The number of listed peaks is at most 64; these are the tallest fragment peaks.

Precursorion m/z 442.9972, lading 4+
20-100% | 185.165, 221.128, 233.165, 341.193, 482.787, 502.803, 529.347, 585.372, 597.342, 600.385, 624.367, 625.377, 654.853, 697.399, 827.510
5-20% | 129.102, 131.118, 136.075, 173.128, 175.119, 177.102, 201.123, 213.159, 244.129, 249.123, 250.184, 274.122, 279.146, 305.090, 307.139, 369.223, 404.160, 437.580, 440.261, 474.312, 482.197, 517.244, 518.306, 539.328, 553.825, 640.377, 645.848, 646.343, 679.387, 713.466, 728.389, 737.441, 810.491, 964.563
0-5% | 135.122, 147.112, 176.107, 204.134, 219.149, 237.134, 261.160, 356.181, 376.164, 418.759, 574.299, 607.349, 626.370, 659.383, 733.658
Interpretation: LVTFN(deam)SAAHNKPSLIR
Est. probability: 99%
Modified residues: deamidation on N5
Elemental formula: C79H129N23O23
Calculated monoisotopic mass: 1767.9632 Da
Backbone bonds with an ion: 11 of 15
Protein match: Cullin-associated NEDD8-dissociated protein 1 (CAND1, Q86VP6)
Protein positions: 1027-1042
Observed mass: 1767.960 Da
Order not shown by the fragments: L1-V2, P12-I15
Peak labels: 175.119 y(1)+, 585.372 y(5)+, 713.466 y(6)+, 827.510 y(7)+, 964.563 y(8)+, 482.787 y(8)++, 518.306 y(9)++, 553.825 y(10)++, 597.342 y(11)++, 654.853 y(12)++, 728.389 y(13)++, 213.159 b(2)+, 645.848 y(12)-H2O++, 646.343 y(12)-NH3++, 185.165 a(2)+

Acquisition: The sample was sourced from Homo sapiens. The method of fragmentation was HCD.